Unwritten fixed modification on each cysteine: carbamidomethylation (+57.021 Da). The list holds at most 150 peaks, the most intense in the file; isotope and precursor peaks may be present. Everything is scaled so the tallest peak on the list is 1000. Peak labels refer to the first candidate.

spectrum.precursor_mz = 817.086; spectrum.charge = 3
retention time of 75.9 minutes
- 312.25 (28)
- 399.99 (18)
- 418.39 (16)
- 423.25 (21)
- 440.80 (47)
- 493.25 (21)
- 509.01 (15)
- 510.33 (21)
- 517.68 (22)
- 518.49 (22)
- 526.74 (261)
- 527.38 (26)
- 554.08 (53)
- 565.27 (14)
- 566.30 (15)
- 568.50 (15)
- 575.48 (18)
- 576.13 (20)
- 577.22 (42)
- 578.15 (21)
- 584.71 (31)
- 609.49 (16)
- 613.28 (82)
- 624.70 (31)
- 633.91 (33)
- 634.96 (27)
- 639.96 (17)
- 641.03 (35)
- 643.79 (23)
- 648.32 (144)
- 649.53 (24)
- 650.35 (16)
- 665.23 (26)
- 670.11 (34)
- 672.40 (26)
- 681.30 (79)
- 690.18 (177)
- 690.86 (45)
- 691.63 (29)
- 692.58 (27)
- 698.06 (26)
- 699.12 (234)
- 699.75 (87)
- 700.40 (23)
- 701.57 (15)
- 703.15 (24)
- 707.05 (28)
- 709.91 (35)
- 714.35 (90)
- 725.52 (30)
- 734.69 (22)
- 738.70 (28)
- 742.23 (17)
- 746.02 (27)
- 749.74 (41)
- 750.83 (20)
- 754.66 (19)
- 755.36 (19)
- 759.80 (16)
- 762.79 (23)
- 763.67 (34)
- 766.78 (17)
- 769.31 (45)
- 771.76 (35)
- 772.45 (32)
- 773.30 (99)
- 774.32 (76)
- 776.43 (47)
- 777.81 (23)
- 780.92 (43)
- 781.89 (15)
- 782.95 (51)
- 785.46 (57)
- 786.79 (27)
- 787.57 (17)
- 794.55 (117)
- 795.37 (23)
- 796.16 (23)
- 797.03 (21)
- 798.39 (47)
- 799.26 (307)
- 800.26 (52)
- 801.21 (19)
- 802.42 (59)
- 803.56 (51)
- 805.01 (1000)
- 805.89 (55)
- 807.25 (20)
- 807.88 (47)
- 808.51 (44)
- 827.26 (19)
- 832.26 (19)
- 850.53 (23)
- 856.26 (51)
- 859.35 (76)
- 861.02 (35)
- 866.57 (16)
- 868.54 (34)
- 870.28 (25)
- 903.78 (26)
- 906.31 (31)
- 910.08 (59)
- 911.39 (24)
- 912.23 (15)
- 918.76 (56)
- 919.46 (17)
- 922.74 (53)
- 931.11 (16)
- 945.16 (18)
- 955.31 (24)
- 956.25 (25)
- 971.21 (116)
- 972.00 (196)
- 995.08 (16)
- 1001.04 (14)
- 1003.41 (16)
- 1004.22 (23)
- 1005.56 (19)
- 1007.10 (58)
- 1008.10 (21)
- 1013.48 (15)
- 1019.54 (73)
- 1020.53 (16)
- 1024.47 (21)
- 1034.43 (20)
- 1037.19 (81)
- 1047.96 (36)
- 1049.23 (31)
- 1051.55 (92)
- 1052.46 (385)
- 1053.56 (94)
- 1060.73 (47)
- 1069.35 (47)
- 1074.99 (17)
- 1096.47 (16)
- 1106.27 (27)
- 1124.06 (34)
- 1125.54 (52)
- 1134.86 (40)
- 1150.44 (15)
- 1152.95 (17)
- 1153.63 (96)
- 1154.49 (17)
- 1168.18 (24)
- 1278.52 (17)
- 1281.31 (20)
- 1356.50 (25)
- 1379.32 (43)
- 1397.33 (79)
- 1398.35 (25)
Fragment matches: 312.25 is y2; 613.28 is y5; 714.35 is y6; 1052.46 is y9; 526.74 is y9++; 1153.63 is y10; 699.12 is b12++; 690.18 is b12-H2O++; 1037.19 is y18-H2O++ or b9; 1053.56 is y9 iso1; 1154.49 is y10 iso1
Candidate peptides: {"EQTLHTPVMMQTPQLTSTIMR(+6.02)": "99%"}
PTMs: a heavy SILAC label on R21
Elemental formula: C97[13C]6H175N29O33S3
Explained intensity: 20%
From protein: Cohesin subunit SA-2 (Stag2, O35638)
Position in protein: 1107-1127
Precursor neutral mass: 2448.236 Da
Residues whose order the peaks leave open: E1-Q11, P13-L15, S17-I19, M20-R21

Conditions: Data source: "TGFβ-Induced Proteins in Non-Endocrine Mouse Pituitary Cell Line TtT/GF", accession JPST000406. The sample comes from Mus musculus. Sample details: strain: TtT/GF; material: cultured cells; silac mix: vehicle (light) and SB431542 TGFβ receptor I inhibitor (heavy); fraction: fraction 15. Proteins were digested with trypsin. Spectra from LTQ Orbitrap. Fragments were measured at unit resolution, so match them within 0.5 m/z.